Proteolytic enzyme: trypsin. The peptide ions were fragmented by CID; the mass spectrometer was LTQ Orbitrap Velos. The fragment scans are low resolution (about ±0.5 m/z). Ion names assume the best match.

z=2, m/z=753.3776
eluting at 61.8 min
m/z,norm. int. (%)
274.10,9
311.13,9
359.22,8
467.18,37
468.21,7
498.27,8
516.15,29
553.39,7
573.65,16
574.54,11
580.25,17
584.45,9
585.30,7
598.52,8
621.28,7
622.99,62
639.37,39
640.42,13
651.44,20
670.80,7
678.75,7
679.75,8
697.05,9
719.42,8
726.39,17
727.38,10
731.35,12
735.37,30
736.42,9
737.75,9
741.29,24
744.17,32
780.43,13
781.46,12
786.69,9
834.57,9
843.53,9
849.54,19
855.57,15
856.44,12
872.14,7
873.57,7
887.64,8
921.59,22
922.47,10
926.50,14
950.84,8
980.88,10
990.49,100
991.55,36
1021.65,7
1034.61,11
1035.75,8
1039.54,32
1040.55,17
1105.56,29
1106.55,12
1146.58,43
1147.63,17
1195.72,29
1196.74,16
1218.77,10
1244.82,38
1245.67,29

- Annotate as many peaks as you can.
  {"311.13": "y2 +YE", "467.18": "y3 +R", "580.25": "y4 +L", "651.44": "y5 +A", "780.43": "y6 +E", "990.49": "y8 +PI", "1105.56": "y9 +D", "553.39": "y9++", "1218.77": "y10 +L", "516.15": "b5", "726.39": "b7 +PI", "855.57": "b8 +E", "926.50": "b9 +A", "1039.54": "b10 +L", "1195.72": "b11 +R", "598.52": "b11++", "498.27": "b5-H2O", "1021.65": "b10-H2O", "744.17": "p-H2O++", "468.21": "y3 isotope", "727.38": "b7 isotope", "991.55": "y8 isotope", "1040.55": "b10 isotope", "1106.55": "y9 isotope", "1196.74": "b11 isotope"}

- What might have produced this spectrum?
  ASELDPIEALRYE (99%)

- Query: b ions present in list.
  b5, b7, b8, b9, b10 and b11.

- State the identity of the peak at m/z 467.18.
  The peak at m/z 467.18 is the ion y3, which here means the last 3 residues (RYE), charge 1+.